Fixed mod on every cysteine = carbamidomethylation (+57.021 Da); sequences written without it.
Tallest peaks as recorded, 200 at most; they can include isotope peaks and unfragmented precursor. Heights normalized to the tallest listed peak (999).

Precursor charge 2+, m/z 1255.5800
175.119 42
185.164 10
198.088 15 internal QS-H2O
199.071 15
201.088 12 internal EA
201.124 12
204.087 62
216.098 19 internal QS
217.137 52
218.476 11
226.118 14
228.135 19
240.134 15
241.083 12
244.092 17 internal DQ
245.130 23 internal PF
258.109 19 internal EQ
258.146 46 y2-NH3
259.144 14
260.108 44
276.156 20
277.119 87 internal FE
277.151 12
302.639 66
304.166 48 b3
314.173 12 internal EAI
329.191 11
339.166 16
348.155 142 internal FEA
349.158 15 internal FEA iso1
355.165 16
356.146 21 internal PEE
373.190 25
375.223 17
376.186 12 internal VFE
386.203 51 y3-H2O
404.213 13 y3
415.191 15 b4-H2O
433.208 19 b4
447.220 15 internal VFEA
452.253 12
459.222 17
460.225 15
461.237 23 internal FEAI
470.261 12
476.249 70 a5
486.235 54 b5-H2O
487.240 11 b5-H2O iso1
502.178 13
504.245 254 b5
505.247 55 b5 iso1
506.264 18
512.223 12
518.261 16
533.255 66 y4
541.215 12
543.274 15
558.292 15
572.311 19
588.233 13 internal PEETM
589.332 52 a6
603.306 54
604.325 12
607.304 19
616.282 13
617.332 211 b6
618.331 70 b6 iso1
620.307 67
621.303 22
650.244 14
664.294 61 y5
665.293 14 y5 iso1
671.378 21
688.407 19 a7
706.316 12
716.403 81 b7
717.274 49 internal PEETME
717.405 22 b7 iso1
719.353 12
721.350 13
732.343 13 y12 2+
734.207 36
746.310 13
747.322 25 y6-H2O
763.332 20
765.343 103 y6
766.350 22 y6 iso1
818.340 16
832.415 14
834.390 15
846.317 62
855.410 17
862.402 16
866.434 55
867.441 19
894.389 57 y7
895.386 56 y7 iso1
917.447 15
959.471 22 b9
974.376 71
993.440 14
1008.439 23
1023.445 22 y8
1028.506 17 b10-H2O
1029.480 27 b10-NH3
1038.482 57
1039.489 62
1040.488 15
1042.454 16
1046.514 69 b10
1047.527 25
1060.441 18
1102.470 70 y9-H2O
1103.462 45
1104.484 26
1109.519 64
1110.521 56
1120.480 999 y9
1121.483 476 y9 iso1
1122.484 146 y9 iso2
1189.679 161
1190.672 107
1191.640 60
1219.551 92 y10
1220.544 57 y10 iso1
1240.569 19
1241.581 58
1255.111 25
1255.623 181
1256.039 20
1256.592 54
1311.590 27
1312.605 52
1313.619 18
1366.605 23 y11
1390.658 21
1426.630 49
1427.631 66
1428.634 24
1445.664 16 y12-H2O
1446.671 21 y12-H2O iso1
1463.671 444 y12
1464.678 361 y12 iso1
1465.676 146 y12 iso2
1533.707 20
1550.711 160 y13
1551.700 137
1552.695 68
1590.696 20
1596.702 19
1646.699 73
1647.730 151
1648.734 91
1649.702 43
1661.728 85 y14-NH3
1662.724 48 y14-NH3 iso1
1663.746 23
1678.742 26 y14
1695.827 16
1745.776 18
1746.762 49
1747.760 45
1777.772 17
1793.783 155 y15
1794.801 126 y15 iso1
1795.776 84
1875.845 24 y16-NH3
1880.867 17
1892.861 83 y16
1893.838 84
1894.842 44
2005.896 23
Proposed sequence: GVFEAIVDQSPFVPEETMEEQK at M+1
Certainty: 0.90
Modified residues: none
Chemical formula: C111H169N25O39S
Share of listed intensity explained: 61%
Protein: Ribosomal RNA processing protein 1 homolog B (RRP1B, Q14684)
Order not shown by the fragments: G1-F3, E20-K22

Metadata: The sample originates from Homo sapiens. Recorded for this sample: strain: OVISE; material: cultured cells; genotype: ARID1A mutant with tet-inducible wild-type ARID1A; treatment: doxycycline (ARID1A induction); dose: 1 µg/ml; time: 96 h; medium: RPMI 1640 with 10% fetal calf serum. The proteins underwent trypsin digestion. These are HCD spectra.